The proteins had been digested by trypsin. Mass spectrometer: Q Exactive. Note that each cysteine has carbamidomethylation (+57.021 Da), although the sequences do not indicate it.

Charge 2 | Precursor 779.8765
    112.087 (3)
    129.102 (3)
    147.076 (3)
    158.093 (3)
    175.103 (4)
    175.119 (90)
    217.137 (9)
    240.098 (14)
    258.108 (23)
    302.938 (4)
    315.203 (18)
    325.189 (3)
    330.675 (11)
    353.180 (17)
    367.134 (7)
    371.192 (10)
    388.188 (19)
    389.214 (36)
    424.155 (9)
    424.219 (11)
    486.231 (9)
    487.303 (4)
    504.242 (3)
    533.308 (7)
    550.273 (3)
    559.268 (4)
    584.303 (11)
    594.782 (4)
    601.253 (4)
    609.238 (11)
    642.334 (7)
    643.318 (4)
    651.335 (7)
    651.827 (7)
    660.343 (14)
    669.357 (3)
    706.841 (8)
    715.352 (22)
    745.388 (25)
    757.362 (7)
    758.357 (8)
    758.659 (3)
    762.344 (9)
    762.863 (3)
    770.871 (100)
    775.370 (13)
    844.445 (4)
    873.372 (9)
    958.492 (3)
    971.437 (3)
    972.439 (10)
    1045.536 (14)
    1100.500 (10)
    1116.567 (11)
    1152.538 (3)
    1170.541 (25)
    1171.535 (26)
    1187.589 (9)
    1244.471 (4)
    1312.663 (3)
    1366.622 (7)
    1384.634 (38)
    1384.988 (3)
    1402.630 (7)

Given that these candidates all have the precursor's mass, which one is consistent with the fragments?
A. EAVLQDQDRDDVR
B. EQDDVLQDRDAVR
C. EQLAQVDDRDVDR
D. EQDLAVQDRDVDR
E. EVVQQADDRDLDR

Option C: EQLAQVDDRDVDR.

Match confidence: firm
Identified fragments: 112.087 (imm(R-NH3)) | 158.093 (y1-NH3) | 175.119 (y1) | 240.098 (b2-H2O) | 258.108 (b2) | 353.180 (b3-H2O) | 371.192 (b3) | 388.188 (y6++) | 389.214 (y3) | 424.219 (b4-H2O) | 486.231 (y4-H2O) | 504.242 (y4) | 559.268 (y9++) | 594.782 (y10++) | 642.334 (y5-H2O) | 643.318 (y5-NH3) | 660.343 (y5) | 669.357 (b6) | 706.841 (y12-NH3++) | 715.352 (y12++) | 757.362 (y6-H2O) | 770.871 (p-H2O++) | 775.370 (y6) | 873.372 (y7-NH3) | 972.439 (y8-NH3) | 1100.500 (y9-NH3) | 1152.538 (b10-H2O) | 1170.541 (b10) | 1171.535 (y10-NH3) | 1366.622 (b12-H2O) | 1384.634 (b12)